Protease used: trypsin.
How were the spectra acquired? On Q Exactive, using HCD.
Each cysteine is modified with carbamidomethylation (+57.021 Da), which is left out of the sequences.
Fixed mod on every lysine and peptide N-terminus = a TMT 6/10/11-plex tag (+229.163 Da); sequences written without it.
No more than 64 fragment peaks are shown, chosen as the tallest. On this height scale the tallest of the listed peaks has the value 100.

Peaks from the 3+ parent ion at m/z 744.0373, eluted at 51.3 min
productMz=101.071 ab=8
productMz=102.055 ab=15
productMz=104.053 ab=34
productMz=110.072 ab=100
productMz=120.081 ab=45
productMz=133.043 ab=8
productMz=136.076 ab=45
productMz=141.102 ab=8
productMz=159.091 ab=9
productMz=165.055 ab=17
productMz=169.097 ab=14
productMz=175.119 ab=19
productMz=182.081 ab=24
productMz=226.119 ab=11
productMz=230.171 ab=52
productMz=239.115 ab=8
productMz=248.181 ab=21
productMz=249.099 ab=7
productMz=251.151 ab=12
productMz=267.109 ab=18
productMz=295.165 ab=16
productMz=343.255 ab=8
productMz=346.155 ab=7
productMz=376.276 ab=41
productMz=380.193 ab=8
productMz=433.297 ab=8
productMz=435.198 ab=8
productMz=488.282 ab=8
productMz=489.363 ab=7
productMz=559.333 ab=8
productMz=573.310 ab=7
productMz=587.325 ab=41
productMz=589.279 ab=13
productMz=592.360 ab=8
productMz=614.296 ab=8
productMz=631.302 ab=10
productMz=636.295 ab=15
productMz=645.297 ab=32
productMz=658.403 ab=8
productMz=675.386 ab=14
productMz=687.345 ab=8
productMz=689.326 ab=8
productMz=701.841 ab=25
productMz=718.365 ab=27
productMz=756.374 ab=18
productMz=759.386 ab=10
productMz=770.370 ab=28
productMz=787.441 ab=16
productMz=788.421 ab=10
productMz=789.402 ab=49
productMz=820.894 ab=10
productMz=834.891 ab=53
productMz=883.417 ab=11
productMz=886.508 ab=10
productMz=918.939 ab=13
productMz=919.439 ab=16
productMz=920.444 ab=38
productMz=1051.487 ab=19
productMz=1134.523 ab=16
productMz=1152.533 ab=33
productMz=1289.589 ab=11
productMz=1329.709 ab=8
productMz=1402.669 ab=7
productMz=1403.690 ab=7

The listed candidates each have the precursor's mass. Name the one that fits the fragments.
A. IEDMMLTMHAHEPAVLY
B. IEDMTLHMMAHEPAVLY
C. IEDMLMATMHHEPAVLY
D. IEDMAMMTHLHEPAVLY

The answer is D. Matched b and y ions stand at 11 for A, 11 for B, 11 for C and 17 for D.

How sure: 0.99
Ions assigned: 102.055 -> imm(E) | 104.053 -> imm(M) | 110.072 -> imm(H) | 136.076 -> imm(Y) | 141.102 -> internal PA-28 | 169.097 -> internal PA | 182.081 -> y1 | 230.171 -> cleaved tag | 239.115 -> internal TH | 249.099 -> internal HE-18 | 251.151 -> internal HL | 267.109 -> internal HE | 295.165 -> y2 | 343.255 -> b1 | 380.193 -> internal LHE | 435.198 -> internal HEPA | 559.333 -> a3 | 587.325 -> b3 | 636.295 -> b9-18(2+) | 645.297 -> b9(2+) | 701.841 -> b10(2+) | 718.365 -> b4 | 770.370 -> b11(2+) | 789.402 -> b5 | 834.891 -> b12(2+) | 883.417 -> b13(2+) | 918.939 -> b14(2+) | 919.439 -> b14(2+) 13C | 920.444 -> b6 | 1051.487 -> b7 | 1134.523 -> b8-18 | 1152.533 -> b8 | 1289.589 -> b9 | 1402.669 -> b10